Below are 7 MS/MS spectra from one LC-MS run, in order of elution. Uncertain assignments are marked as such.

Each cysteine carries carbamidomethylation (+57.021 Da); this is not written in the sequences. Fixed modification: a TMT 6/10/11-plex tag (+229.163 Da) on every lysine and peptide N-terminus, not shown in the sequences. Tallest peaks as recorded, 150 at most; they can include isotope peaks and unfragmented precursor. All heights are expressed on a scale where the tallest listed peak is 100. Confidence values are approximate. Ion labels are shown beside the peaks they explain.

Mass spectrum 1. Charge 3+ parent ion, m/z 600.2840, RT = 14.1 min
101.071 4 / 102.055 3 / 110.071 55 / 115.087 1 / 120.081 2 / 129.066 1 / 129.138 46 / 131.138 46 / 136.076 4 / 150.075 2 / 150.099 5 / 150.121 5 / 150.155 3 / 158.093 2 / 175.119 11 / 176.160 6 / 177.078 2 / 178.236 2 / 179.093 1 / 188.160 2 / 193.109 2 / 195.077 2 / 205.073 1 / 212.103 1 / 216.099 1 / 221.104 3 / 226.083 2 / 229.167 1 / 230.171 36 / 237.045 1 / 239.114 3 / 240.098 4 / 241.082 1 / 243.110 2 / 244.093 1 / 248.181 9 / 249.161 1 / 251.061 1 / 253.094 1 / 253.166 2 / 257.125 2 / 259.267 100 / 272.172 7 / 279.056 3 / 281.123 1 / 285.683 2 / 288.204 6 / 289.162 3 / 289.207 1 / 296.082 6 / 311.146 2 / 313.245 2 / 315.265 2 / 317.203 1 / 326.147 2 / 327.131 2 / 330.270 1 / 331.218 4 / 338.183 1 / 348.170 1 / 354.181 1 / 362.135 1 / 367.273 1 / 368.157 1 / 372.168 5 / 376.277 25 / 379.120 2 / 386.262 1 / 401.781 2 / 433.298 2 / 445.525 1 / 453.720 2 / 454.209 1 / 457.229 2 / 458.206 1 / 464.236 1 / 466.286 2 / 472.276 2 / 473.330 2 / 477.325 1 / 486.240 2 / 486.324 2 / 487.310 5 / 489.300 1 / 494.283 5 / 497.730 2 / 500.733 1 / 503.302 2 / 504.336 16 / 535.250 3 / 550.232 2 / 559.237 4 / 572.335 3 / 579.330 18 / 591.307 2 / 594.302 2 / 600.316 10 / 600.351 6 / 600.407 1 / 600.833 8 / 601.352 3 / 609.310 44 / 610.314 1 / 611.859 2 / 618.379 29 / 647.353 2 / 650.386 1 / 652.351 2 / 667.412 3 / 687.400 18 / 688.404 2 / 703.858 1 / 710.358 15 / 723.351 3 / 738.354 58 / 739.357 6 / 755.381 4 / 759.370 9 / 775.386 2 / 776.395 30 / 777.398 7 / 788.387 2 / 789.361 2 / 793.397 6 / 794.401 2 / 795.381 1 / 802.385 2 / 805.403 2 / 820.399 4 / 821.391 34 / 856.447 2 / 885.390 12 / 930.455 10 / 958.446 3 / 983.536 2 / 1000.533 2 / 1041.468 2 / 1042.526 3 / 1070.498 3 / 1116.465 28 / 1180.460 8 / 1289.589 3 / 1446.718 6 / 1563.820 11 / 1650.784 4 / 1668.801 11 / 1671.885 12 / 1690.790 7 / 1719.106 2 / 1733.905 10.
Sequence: unidentified

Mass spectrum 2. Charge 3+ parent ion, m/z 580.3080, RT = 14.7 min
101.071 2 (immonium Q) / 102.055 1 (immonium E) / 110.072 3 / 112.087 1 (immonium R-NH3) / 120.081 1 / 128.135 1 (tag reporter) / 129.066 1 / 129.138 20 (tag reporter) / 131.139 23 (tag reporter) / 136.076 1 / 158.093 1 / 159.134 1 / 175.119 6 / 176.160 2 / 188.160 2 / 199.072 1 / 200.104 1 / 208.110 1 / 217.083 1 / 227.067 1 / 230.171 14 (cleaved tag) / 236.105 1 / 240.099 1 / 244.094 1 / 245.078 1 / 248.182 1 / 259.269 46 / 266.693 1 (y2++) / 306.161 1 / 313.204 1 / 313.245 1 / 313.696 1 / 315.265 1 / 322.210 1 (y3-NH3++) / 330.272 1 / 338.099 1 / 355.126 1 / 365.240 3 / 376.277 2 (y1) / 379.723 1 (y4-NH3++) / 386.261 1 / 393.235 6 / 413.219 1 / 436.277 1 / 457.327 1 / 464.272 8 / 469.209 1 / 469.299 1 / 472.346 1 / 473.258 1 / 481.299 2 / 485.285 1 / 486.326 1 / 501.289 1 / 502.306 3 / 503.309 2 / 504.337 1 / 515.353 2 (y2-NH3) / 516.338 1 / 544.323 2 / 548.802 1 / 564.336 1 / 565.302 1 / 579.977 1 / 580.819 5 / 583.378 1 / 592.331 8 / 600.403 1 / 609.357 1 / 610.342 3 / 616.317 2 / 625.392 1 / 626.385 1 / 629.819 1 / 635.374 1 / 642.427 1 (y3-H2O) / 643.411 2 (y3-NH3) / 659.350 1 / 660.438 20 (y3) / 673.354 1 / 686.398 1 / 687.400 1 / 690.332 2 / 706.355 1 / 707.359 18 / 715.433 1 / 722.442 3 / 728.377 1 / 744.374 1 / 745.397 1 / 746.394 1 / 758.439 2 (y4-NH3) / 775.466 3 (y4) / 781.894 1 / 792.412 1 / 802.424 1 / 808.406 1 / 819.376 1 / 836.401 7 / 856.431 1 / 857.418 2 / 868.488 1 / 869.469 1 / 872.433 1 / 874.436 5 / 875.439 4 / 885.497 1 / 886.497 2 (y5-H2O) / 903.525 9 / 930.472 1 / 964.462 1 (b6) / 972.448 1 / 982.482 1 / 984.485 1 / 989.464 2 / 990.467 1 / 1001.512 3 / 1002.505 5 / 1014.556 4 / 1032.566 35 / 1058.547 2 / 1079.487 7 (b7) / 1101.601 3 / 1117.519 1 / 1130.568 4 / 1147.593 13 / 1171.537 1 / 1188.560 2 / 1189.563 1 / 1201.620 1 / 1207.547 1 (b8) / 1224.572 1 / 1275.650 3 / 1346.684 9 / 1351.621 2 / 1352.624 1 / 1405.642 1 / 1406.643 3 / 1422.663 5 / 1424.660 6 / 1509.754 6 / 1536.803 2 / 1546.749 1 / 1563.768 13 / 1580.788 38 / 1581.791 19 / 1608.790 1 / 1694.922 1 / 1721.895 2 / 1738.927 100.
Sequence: M[+15.9949]EVTEEDQRK
Confidence in the match: 35%
Runners-up: another sequence or form (confidence 65%)

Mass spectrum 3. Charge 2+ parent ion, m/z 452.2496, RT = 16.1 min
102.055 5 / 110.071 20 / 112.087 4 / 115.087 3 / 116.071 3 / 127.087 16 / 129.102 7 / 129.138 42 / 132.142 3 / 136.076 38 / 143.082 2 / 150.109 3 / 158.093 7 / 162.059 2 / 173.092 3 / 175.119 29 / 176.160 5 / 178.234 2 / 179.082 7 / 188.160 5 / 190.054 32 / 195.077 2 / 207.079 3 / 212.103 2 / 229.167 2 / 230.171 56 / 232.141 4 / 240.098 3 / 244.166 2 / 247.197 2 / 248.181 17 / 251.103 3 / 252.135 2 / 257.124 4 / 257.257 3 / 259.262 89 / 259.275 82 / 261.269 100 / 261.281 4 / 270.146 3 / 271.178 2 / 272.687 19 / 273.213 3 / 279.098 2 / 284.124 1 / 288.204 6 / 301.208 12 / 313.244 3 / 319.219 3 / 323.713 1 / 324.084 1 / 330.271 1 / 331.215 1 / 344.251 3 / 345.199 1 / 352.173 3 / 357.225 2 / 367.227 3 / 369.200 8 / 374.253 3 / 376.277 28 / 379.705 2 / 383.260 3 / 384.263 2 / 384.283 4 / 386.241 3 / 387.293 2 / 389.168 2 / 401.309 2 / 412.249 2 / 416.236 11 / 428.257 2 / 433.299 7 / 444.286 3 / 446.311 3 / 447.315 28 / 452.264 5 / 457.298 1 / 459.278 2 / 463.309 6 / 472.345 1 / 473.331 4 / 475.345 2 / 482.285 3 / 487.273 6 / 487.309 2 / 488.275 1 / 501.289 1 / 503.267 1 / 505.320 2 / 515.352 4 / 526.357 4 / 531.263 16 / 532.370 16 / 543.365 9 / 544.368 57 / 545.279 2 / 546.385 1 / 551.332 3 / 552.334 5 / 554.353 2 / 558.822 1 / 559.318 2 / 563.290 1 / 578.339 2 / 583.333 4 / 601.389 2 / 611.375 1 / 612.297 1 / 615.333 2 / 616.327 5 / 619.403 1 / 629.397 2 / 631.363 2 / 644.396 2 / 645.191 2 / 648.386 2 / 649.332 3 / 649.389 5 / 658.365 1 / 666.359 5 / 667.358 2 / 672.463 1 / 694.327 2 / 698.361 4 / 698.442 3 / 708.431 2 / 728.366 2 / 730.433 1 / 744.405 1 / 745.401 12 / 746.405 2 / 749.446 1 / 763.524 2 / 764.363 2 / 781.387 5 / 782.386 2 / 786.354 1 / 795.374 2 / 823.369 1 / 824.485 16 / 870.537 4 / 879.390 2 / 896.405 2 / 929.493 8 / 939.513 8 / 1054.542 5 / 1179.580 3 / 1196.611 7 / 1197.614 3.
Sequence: none found

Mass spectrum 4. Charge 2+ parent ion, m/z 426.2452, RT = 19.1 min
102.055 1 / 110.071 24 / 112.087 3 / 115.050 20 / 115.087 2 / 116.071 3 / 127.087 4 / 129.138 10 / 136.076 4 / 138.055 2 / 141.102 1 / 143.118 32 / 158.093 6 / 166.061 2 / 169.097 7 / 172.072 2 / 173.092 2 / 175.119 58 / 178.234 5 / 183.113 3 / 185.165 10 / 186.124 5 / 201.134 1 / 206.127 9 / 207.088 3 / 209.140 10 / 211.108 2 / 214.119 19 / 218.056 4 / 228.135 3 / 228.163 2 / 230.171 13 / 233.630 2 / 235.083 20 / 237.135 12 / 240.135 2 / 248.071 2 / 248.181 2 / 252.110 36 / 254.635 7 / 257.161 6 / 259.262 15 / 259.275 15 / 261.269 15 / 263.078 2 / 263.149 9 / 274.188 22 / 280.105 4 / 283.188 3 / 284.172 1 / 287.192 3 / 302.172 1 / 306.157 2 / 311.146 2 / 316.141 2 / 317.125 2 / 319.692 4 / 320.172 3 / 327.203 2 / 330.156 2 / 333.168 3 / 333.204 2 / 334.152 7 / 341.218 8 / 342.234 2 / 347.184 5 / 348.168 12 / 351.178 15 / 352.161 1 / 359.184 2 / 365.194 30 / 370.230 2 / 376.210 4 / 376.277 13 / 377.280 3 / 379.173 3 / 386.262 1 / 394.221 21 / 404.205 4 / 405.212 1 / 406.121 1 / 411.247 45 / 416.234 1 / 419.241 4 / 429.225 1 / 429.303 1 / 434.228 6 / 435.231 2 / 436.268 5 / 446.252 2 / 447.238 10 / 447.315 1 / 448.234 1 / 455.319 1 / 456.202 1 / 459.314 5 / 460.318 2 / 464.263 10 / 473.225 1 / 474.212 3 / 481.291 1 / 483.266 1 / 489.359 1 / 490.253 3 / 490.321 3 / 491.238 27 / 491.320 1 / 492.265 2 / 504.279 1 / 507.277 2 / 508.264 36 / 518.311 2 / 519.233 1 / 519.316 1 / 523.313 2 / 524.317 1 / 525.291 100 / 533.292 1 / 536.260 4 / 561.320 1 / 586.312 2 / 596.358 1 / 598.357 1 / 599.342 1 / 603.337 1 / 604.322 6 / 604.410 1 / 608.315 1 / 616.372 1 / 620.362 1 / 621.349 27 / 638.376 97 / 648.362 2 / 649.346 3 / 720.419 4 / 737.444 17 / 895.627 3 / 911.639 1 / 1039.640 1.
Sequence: unassigned

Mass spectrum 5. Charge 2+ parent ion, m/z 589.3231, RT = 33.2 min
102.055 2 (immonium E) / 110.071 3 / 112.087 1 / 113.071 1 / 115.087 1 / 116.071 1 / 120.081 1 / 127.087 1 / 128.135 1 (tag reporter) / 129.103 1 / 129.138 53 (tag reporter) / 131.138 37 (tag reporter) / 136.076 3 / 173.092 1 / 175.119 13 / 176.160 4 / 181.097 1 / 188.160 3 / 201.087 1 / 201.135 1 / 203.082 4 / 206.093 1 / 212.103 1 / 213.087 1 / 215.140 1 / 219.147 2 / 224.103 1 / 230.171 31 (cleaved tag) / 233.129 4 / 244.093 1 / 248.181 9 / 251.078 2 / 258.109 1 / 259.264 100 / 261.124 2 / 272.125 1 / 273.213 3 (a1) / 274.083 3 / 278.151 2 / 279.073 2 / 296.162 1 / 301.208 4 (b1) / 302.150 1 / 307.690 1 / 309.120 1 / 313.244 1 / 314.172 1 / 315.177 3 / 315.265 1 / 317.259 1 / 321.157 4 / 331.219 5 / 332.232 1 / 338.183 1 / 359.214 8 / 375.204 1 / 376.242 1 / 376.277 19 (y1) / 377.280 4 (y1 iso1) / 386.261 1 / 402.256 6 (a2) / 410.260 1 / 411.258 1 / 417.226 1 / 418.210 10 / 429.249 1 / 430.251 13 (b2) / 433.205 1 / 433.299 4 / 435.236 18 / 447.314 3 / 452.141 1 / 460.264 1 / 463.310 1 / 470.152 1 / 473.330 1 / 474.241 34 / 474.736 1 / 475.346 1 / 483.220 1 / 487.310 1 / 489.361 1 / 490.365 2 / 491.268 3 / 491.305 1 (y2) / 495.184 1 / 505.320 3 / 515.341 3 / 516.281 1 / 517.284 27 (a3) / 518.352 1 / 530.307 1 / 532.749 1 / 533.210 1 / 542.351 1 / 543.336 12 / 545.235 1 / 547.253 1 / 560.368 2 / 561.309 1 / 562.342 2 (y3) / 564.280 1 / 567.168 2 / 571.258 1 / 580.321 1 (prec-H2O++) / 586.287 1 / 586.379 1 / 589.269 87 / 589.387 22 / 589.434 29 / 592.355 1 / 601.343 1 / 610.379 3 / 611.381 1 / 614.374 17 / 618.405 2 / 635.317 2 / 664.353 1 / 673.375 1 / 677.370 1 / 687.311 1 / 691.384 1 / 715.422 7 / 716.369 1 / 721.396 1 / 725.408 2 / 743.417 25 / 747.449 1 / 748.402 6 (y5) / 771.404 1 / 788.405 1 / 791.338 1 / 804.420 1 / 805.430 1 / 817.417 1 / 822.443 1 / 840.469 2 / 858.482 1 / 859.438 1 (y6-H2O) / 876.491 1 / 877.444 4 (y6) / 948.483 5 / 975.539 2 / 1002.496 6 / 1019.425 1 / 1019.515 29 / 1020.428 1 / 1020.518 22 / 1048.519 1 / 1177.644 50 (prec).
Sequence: AEDAADK
Confidence in the match: 30%
Runners-up: another sequence or form (confidence 70%)

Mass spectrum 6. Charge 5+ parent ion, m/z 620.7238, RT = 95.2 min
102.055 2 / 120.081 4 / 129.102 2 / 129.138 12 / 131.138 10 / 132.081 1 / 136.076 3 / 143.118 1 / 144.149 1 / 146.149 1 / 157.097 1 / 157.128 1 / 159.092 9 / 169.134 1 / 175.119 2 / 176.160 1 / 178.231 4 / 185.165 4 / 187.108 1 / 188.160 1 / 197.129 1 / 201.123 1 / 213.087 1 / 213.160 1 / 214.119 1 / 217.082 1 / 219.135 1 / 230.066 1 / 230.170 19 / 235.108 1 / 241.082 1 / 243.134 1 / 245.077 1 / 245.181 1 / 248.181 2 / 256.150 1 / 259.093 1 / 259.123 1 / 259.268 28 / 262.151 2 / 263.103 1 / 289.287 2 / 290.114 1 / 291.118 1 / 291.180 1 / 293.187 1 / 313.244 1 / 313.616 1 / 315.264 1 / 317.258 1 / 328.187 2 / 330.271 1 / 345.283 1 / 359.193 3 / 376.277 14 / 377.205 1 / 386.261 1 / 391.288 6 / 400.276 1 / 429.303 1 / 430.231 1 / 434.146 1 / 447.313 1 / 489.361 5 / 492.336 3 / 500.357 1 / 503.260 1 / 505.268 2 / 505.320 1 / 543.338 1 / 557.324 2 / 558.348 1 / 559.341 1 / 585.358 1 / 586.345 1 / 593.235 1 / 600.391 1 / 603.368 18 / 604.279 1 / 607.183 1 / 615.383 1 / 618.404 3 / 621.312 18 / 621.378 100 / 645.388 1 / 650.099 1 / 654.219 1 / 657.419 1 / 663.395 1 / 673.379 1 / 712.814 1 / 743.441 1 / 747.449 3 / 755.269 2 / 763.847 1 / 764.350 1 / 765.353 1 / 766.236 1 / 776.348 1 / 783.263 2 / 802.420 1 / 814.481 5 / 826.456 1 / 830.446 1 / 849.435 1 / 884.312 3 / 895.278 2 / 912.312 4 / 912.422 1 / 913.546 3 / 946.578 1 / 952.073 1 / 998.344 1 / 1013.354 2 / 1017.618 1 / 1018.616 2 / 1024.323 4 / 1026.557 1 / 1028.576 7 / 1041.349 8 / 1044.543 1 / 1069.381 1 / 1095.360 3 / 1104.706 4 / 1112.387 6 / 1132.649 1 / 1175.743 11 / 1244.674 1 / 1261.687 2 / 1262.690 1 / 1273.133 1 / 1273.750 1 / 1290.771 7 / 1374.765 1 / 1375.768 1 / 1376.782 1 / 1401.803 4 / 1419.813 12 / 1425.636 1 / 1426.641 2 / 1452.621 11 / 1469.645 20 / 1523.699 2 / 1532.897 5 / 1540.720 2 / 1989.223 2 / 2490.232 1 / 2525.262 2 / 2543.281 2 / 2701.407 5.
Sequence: none found

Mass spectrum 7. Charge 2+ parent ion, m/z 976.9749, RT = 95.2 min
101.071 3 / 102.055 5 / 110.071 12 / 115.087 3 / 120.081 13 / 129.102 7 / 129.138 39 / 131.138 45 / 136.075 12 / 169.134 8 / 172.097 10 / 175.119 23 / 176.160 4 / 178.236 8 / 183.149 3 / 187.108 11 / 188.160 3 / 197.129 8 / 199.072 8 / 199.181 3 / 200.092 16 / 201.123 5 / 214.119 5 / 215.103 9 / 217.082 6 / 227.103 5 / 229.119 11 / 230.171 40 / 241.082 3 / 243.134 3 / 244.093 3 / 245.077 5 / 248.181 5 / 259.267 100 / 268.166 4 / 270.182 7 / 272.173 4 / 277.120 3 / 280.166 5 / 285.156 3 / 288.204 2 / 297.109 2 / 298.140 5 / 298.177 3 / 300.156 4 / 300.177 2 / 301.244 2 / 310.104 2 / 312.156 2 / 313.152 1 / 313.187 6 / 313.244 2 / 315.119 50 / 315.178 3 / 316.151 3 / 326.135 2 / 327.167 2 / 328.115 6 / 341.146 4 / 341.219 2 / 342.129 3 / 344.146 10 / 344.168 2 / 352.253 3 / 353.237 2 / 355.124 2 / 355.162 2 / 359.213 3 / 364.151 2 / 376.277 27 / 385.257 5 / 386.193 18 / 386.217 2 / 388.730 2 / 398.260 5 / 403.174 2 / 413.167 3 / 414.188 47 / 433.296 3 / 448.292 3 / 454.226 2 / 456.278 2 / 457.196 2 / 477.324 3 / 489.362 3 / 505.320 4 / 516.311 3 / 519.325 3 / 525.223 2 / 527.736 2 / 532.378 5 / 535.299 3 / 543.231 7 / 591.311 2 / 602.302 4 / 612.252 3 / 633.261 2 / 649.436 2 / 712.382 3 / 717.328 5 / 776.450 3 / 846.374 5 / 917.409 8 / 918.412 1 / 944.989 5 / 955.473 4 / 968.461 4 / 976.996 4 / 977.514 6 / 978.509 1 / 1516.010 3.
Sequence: unidentified

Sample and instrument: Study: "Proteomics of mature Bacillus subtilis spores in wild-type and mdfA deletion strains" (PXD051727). Source species: Bacillus subtilis PY79. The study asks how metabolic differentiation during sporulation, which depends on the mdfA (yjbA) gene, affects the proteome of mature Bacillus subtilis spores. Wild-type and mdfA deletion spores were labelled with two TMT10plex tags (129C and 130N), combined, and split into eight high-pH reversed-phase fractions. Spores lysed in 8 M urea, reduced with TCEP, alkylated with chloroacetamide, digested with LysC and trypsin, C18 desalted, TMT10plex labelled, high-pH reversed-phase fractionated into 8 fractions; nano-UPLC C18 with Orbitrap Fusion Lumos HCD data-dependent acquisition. Experimental condition: strain: PY79; material: mature spores; extract: high pH reversed-phase peptide fraction; fraction: 1. Protein digestion was performed with trypsin.